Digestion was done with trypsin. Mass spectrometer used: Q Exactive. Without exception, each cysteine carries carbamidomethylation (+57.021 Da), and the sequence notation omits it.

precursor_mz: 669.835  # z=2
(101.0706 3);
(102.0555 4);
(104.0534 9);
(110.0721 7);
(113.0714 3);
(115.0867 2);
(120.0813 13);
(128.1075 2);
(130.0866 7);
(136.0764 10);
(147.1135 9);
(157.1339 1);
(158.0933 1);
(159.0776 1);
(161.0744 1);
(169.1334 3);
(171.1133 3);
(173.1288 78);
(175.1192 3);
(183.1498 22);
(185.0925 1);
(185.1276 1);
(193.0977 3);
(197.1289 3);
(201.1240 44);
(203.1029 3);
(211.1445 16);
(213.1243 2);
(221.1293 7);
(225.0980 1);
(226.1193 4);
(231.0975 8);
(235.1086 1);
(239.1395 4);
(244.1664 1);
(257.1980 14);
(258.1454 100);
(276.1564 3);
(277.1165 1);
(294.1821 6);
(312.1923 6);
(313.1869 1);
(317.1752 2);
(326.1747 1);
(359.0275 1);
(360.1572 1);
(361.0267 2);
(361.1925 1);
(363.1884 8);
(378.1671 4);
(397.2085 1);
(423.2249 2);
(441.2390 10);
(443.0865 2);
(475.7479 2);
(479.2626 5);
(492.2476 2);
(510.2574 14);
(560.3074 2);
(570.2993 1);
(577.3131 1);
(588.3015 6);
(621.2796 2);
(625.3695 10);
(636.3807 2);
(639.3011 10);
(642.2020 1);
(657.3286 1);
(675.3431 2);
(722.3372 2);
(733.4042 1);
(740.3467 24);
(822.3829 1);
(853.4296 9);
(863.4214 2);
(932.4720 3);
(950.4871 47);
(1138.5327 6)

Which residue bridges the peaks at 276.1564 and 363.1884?
Delta = 87.0320; match: serine (S) (residue mass 87.0320).

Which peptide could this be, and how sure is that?
  SLGMPITEFSEK 0.99

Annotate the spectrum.
102.0555 immonium E; 104.0534 immonium M; 120.0813 immonium F; 130.0866 y1-NH3; 147.1135 y1; 171.1133 LG internal; 173.1288 a2; 183.1498 PI-CO internal; 201.1240 b2; 203.1029 TE-CO internal; 211.1445 PI internal; 231.0975 TE internal; 235.1086 FS internal; 258.1454 b3; 276.1564 y2; 277.1165 EF internal; 294.1821 PIT-H2O internal; 312.1923 PIT internal; 360.1572 TEF-H2O internal; 363.1884 y3; 378.1671 TEF internal; 441.2390 PITE internal; 475.7479 y8^2+; 492.2476 y4-H2O; 510.2574 y4; 588.3015 PITEF internal; 639.3011 y5; 722.3372 y6-H2O; 740.3467 y6; 853.4296 y7; 932.4720 y8-H2O; 950.4871 y8

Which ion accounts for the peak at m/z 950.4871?
m/z 950.4871 is identified as y8, representing the last 8 residues (PITEFSEK), charge 1+.

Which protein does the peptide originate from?
2-hydroxyacyl-CoA dehydratase (FUT82_00075, A0AAF1DB93, Treponema phagedenis), residues 542 to 553; it is shared, with other genes numbering 1.

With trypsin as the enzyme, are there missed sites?
No, none.